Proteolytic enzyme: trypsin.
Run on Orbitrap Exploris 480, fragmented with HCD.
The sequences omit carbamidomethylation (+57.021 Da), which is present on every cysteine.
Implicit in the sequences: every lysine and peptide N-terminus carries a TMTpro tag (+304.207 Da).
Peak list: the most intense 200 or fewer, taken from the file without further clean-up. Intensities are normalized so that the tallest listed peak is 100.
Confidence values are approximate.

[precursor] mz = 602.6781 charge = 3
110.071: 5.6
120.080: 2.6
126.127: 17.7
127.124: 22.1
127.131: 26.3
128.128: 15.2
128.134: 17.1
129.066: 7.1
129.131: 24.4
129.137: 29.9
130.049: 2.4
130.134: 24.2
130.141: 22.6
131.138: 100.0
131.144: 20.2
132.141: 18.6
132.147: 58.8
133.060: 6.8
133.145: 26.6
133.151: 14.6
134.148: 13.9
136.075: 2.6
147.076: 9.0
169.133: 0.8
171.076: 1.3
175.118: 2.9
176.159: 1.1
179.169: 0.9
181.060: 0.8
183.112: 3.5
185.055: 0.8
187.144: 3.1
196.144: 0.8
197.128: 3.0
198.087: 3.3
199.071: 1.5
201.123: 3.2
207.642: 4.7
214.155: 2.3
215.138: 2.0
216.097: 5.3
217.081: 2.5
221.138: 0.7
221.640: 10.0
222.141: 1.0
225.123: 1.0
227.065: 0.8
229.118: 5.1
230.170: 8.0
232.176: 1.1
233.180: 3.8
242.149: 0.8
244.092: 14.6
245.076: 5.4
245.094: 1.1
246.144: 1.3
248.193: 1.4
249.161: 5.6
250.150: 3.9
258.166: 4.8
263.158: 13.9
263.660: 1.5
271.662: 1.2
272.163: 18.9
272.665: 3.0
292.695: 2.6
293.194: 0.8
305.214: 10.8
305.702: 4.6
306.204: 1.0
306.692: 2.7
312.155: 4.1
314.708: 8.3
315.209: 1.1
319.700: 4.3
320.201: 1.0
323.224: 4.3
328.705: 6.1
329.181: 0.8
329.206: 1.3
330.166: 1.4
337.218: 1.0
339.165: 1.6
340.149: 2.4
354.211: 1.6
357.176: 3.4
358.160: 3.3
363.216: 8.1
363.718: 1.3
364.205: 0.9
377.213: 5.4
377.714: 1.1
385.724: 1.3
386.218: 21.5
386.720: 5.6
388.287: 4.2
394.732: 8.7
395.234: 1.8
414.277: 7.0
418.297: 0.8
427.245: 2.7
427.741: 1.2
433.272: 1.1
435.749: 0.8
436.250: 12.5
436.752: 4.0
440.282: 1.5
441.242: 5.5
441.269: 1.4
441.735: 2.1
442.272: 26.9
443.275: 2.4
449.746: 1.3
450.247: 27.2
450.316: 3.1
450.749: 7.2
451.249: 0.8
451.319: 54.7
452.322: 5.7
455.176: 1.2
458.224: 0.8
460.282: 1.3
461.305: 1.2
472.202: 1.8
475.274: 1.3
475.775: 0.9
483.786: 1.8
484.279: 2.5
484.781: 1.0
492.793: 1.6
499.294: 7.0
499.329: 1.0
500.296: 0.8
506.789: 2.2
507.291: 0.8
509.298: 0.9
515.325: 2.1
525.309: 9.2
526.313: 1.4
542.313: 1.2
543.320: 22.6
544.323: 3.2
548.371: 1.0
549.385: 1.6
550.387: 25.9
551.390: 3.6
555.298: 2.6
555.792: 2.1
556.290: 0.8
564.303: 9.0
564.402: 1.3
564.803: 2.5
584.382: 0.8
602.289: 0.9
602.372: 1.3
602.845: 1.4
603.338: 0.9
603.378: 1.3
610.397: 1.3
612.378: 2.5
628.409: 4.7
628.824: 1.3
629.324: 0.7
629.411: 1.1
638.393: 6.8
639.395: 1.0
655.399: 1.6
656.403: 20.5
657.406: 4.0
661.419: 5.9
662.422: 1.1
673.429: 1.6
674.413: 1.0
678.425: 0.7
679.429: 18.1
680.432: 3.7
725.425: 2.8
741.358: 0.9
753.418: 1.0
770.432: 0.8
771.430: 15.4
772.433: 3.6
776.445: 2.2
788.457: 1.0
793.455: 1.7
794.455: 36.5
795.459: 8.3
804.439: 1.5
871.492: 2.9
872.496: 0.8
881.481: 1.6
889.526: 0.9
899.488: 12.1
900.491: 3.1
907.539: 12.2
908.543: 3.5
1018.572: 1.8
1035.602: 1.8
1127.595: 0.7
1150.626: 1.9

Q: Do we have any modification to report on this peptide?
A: Yes. What should be reported: deamidation on N4.

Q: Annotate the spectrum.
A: y_1 451.32; y_2 550.39; y_3 679.43; y_4 794.46; y_5 907.54; y_6 1035.60; y_7 1150.63; b_1 442.27; b_1^2 221.64; b_2 543.32; b_2^2 272.16; b_3 656.40; b_3^2 328.71; b_4 771.43; b_4^2 386.22; b_5 899.49; b_5^2 450.25; b_6^2 506.79; b_7 1127.60; b_7^2 564.30; b_8^2 628.82; y_3-H2O 661.42; y_4-H2O 776.45; y_5-H2O 889.53; y_6-NH3 1018.57; y_6-H2O^2 509.30; b_2-H2O 525.31; b_2-H2O^2 263.16; b_3-H2O 638.39; b_3-H2O^2 319.70; b_4-H2O 753.42; b_4-H2O^2 377.21; b_5-H2O 881.48; b_5-H2O^2 441.24; b_5-NH3^2 441.74; b_7-H2O^2 555.30; b_7-NH3^2 555.79; a_1 414.28; a_2 515.33; a_3 628.41; a_5 871.49; internal TL-CO 187.14; internal TL-H2O 197.13; internal LN(deam)-CO 201.12; internal QI-CO 214.16; internal TL 215.14; internal N(deam)Q-CO 216.10; internal DE-CO 217.08; internal DE-H2O 227.07; internal LN(deam) 229.12; internal QI 242.15; internal N(deam)Q 244.09; internal DE 245.08; internal TLN(deam)-H2O 312.16; internal TLN(deam) 330.17; internal IDE-H2O 340.15; internal LN(deam)Q 357.18; internal IDE 358.16; internal TLN(deam)Q 458.22; internal N(deam)QID 472.20; immonium H 110.07; intact tag 305.21; tag reporter 126.13; tag reporter 127.12; tag reporter 127.13; tag reporter 128.13; tag reporter 128.13; tag reporter 129.13; tag reporter 129.14; tag reporter 130.13; tag reporter 130.14; tag reporter 131.14; tag reporter 131.14; tag reporter 132.14; tag reporter 132.15; tag reporter 133.15; tag reporter 133.15; tag reporter 134.15; b_1^2 M+1 222.14; internal N(deam)Q M+1 245.09; b_2-H2O^2 M+1 263.66; b_2^2 M+1 272.67; b_3-H2O^2 M+1 320.20; b_3^2 M+1 329.21; b_4-H2O^2 M+1 377.71; b_4^2 M+1 386.72; b_1 M+1 443.28; b_5^2 M+1 450.75; b_5^2 M+2 451.25; y_1 M+1 452.32; b_6^2 M+1 507.29; b_2-H2O M+1 526.31; b_2 M+1 544.32; y_2 M+1 551.39; b_7-NH3^2 M+1 556.29; b_7^2 M+1 564.80; b_8^2 M+1 629.32; a_3 M+1 629.41; b_3-H2O M+1 639.40; b_3 M+1 657.41; y_3-H2O M+1 662.42; y_3 M+1 680.43; b_4 M+1 772.43; y_4 M+1 795.46; a_5 M+1 872.50; b_5 M+1 900.49; y_5 M+1 908.54

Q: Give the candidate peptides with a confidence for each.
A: HTLN(deam)QIDEVK
ID confidence: high
Could also be: n/a

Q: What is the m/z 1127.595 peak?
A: That's b_7 at m/z 1127.595, in other words the first 7 residues (HTLNQID), charge 1+.

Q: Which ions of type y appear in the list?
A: y1, y2, y3, y4, y5, y6 and y7.

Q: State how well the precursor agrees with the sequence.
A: The error is -3.1 ppm, given a calculated m/z of 602.6799.